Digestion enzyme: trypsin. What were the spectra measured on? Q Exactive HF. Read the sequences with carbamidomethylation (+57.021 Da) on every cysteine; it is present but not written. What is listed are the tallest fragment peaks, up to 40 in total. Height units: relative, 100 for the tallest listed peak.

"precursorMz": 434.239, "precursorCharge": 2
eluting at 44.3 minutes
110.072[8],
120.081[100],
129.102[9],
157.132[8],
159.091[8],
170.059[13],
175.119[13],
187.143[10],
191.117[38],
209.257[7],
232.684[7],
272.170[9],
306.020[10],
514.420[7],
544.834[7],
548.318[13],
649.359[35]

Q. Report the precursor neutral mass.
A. 866.463 Da = 2 × (m/z − 1.00728).

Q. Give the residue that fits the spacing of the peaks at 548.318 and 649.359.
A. The gap comes to 101.041. The residue that fits is threonine (T), residue mass 101.048.

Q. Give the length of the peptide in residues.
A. A total of 7 residues.

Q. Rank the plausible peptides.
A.
1. AFTLYPR [near certain, 98%]

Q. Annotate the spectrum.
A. 120.08: immonium F, 175.12: y1, 191.12: a2, 272.17: y2, 548.32: y4, 649.36: y5

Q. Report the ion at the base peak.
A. m/z 120.081 is identified as immonium F, representing the immonium ion of phenylalanine.

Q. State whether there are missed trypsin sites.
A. It has none.

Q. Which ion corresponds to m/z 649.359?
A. The ion y5 accounts for m/z 649.359: the last 5 residues (TLYPR), charge 1+.

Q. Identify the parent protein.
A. FYVE, RhoGEF and PH domain-containing protein 5 (FGD5, Q6ZNL6), residues 543 to 549.